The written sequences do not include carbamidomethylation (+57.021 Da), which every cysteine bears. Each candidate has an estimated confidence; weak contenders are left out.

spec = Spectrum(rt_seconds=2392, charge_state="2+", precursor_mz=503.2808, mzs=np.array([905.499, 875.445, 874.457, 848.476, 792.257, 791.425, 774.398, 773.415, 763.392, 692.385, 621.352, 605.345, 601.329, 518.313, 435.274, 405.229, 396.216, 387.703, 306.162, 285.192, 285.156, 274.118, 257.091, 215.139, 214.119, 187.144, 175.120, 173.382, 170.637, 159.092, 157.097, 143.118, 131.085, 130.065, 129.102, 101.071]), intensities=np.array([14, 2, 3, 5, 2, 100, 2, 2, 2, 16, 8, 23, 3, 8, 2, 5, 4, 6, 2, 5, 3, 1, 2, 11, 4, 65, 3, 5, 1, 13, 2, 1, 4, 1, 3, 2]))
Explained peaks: 791.43 = y6, 187.14 = a2, 605.35 = y5, 159.09 = imm(W), 215.14 = b2, 518.31 = y4, 387.70 = y6-NH3++, 405.23 = y3, 396.22 = y6++, 175.12 = y1, 601.33 = b5, 306.16 = y2, 773.42 = y6-H2O, 774.40 = y6-NH3, 274.12 = int(WS)
Candidate peptides:
1. TIWSLVMR | high, 99%
Chemical formula: C46H76N12O11S
Monoisotopic mass: 1004.5477 Da
Precursor mass error: -0.7 ppm
Matched intensity: 74%
Bonds covered: 6 of 7
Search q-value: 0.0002
Species: Ferrimicrobium acidiphilum
Order not fixed by the main ion series: T1-I2

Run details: The sample was obtained from Ferrimicrobium acidiphilum DSM 19497. Experimental condition: strain: DSM 19497; material: cells. For digestion, trypsin was used. Spectra were acquired by HCD fragmentation; the instrument was Orbitrap Fusion.